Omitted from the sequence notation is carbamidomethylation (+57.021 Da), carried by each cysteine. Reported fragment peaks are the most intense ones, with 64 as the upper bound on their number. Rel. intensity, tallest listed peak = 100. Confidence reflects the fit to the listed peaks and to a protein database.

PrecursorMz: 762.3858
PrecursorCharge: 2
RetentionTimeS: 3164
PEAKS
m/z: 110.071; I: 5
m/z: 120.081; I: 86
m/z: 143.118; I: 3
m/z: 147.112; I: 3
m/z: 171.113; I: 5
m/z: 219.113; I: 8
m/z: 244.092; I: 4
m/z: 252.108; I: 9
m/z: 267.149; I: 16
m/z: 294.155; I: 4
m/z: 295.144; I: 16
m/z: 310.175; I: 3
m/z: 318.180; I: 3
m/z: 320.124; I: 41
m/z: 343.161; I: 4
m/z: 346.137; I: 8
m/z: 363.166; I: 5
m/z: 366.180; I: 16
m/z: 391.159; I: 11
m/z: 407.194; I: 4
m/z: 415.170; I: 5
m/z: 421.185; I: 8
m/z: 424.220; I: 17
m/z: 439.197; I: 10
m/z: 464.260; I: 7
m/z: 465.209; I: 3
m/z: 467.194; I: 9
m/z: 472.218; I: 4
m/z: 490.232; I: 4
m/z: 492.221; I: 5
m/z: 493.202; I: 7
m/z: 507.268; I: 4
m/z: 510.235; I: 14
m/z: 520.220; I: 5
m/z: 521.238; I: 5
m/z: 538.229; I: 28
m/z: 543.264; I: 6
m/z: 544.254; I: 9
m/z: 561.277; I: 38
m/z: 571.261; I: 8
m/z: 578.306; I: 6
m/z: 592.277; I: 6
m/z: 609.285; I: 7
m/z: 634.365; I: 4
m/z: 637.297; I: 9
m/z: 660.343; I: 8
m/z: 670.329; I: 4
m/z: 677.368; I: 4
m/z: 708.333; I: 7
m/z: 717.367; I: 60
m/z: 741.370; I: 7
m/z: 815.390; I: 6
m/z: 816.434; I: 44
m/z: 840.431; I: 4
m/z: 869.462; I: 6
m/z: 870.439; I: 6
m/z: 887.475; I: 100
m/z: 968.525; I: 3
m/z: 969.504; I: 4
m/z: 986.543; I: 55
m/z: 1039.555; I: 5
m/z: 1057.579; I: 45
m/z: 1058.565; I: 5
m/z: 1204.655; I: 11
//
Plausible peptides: {"GDFFAVAVGVHNYK": "almost certain, 99%"}
Modified residues: none; Elemental formula: C72H102N18O19; Species: Sordaria macrospora; Precursor neutral mass: 1522.757 Da
What each peak is:
m/z 110.071: immonium H
m/z 120.081: immonium F
m/z 143.118: internal AV-CO
m/z 147.112: y1+
m/z 171.113: internal AV
m/z 219.113: internal FA
m/z 252.108: internal HN
m/z 267.149: internal FF-CO
m/z 294.155: internal GVH
m/z 295.144: internal FF
m/z 310.175: y2+
m/z 318.180: internal FAV
m/z 320.124: b3+
m/z 366.180: internal FFA
m/z 407.194: y3-NH3+
m/z 415.170: internal HNY
m/z 424.220: y3+
m/z 439.197: a4+
m/z 467.194: b4+
m/z 510.235: a5+
m/z 520.220: b5-H2O+
m/z 538.229: b5+
m/z 543.264: y4-H2O+
m/z 544.254: y4-NH3+
m/z 561.277: y4+
m/z 637.297: b6+
m/z 660.343: y5+
m/z 708.333: b7+
m/z 717.367: y6+
m/z 816.434: y7+
m/z 870.439: y8-NH3+
m/z 887.475: y8+
m/z 969.504: y9-NH3+
m/z 986.543: y9+
m/z 1057.579: y10+
m/z 1204.655: y11+

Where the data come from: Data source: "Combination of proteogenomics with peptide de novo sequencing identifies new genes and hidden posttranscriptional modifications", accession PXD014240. Taxonomy: Sordaria macrospora. Sample conditions: strain: R19027 (wild type); genotype: wild type; genome: PRJNA391581; material: mycelium; time: 7 days; medium: BMM liquid medium; method: trypsin digestion, pH 8. Digestion protease: trypsin.